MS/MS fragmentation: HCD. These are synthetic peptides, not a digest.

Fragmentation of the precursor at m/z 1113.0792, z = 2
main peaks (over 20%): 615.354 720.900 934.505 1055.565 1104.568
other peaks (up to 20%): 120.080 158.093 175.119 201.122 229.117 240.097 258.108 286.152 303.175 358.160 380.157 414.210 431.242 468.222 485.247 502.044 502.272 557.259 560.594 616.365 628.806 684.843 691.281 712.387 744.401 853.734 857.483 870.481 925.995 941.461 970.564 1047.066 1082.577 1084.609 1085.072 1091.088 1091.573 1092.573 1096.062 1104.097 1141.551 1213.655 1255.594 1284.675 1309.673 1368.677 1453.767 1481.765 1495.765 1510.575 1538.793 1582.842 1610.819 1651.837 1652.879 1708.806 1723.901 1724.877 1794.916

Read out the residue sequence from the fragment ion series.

The precursor's neutral mass is 2224.144 Da, given m/z 1113.0792 and charge 2+.

y ladder (C-terminus first), start = water + proton (19.018):
y1 175.119: +156.101 = R
y2 303.175: +128.056 = Q
y3 431.242: +128.067 = Q
y4 502.272: +71.030 = A
y5 615.354: +113.082 = L/I
y6 744.401: +129.047 = E
y7 857.483: +113.082 = L/I
y8 970.564: +113.081 = L/I
y9 1084.609: +114.045 = N
y10 1213.655: +129.046 = E
y11 1284.675: +71.020 = A
Final y -> MH+: 940.48 = a gap, not read here

The b ladder begins at 1.007 (a proton) and is read from the N-terminus:
b2 229.117: +228.110 = a gap (could be D + L/I, or E + V, or M + P, in either order)
b3 358.160: +129.043 = E
b5 557.259: +199.099 = a gap (could be A + Q, in either order)
b? 941.461: +384.202 = a gap, not read here
b? 1141.551: +200.090 = a gap (could be A + E, in either order)
b? 1255.594: +114.043 = N
b? 1368.677: +113.083 = L/I
b? 1481.765: +113.088 = L/I
b? 1610.819: +129.054 = E
b? 1723.901: +113.082 = L/I

These steps get as far as <228.110>E<199.099><384.202>AENLLELAQQR, leaving the gaps open. L is written for L/I.

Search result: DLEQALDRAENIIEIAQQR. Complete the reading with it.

228.110: DL, 228.111 by calculation
199.099: QA, 199.096 by calculation
384.202: LDR, 384.212 by calculation
Peptide mass: 2224.145 Da (calculated).

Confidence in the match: 99%
Fragment matches: y1-17 (158.093) | y1 (175.119) | a2 (201.122) | b2 (229.117) | int EQ-18 (240.097) | int EQ (258.108) | y2-17 (286.152) | y2 (303.175) | b3 (358.160) | y3-17 (414.210) | y3 (431.242) | y4-17 (485.247) | y4 (502.272) | b5 (557.259) | y5 (615.354) | b12^2 (684.843) | y12-17^2 (712.387) | y12^2 (720.900) | y6 (744.401) | y7 (857.483) | y15^2 (870.481) | y16-17^2 (925.995) | y16^2 (934.505) | b8 (941.461) | y8 (970.564) | y18-17^2 (1047.066) | y18^2 (1055.565) | y9 (1084.609) | precursor-17^2 (1104.568) | b10 (1141.551) | y10 (1213.655) | b11 (1255.594) | y11 (1284.675) | b12 (1368.677) | a13 (1453.767) | b13 (1481.765) | y13-17 (1538.793) | b14 (1610.819) | b15 (1723.901) | b16 (1794.916)